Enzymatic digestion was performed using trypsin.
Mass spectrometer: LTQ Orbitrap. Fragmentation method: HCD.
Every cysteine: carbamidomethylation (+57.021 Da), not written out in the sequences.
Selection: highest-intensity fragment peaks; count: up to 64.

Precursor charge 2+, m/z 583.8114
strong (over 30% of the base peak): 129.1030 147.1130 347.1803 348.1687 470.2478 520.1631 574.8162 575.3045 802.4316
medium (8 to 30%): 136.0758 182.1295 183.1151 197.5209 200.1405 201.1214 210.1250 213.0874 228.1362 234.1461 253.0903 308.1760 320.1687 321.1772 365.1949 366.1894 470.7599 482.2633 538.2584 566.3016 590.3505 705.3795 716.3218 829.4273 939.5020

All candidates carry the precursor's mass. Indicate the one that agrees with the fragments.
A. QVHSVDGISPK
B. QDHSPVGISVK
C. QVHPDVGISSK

Candidate C.

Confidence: firm
Annotation: 129.1030 -> y1-H2O | 147.1130 -> y1 | 200.1405 -> a2 | 210.1250 -> b2-H2O | 213.0874 -> internal PD | 228.1362 -> b2 | 234.1461 -> y2 | 321.1772 -> y3 | 347.1803 -> b3-H2O | 348.1687 -> b3-NH3 | 365.1949 -> b3 | 470.2478 -> y9^2+ | 482.2633 -> internal PDVGI | 574.8162 -> precursor-H2O^2+ | 575.3045 -> precursor-NH3^2+ | 590.3505 -> y6 | 705.3795 -> y7 | 802.4316 -> y8 | 829.4273 -> b8-NH3 | 939.5020 -> y9